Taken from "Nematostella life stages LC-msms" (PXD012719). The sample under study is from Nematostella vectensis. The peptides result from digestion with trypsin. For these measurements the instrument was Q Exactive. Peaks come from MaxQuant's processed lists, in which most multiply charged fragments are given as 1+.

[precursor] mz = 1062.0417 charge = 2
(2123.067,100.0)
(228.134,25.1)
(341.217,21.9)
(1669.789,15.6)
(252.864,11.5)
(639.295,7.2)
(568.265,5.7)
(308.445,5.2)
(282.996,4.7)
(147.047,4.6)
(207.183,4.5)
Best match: INLLSEDLDKTLEAYEEK
Confidence: 90%
PTMs: none
Chemical formula: C93H151N21O35
Monoisotopic mass: 2122.0681 Da
Error: +0.3 ppm
Share of listed intensity explained: 85%
Cleavages seen: 5 of 17
Organism: Nematostella vectensis
Observed mass: 2122.069 Da
Stretches of unproven order: I1-N2, S5-E13, Y15-K18
Annotated peaks: 568.265: y4 | 639.295: y5 | 1669.789: y14 | 228.134: b2 | 341.217: b3 | 2123.067: precursor